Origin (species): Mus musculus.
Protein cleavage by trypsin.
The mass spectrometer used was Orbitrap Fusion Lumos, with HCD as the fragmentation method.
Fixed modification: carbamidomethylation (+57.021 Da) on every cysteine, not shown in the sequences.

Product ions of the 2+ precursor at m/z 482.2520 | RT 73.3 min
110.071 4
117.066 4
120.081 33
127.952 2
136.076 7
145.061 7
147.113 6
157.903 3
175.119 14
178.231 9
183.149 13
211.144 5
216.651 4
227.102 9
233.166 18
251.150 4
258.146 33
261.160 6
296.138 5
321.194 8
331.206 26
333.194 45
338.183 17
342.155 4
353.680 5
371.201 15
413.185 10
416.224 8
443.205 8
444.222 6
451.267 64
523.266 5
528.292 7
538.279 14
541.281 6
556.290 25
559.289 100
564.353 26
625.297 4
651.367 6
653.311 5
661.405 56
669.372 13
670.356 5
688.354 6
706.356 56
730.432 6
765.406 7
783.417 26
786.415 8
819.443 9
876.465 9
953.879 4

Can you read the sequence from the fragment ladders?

For the precursor at m/z 482.2520 in charge state 2+, the neutral mass is 962.489 Da.

Here is the y series, read from the C-terminus and starting from water plus a proton (19.018):
y1 147.113: +128.095 = K
y2 333.194: +186.081 = W
y4 559.289: +226.095 = maybe E + P; order not shown
y5 706.356: +147.067 = F
y6 819.443: +113.087 = L/I
y7 876.465: +57.022 = G
Spacing between the final y ion and MH+: 87.03 = S

Start at 1.007 (a proton) and follow the b series from the N-terminus:
b2 145.061: +144.054 = maybe G + S; order not shown
b3 258.146: +113.085 = L/I

That gives SGLF<gap 226.095>WK; these steps do not settle the rest. L stands for leucine or isoleucine, which have the same mass.

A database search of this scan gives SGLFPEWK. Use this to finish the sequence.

226.095 = PE (calculated 226.095)
Its calculated mass is 962.486 Da, and the precursor gives 962.489.

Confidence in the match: confident, 99%
Interpreted peaks: 117.066 [a2], 120.081 [imm. F], 145.061 [b2], 147.113 [y1], 227.102 [internal PE], 233.166 [internal LF-CO], 258.146 [b3], 261.160 [internal LF], 333.194 [y2], 353.680 [y5++], 413.185 [internal PEW], 444.222 [y3-H2O], 541.281 [y4-H2O], 559.289 [y4], 688.354 [y5-H2O], 706.356 [y5], 819.443 [y6], 876.465 [y7]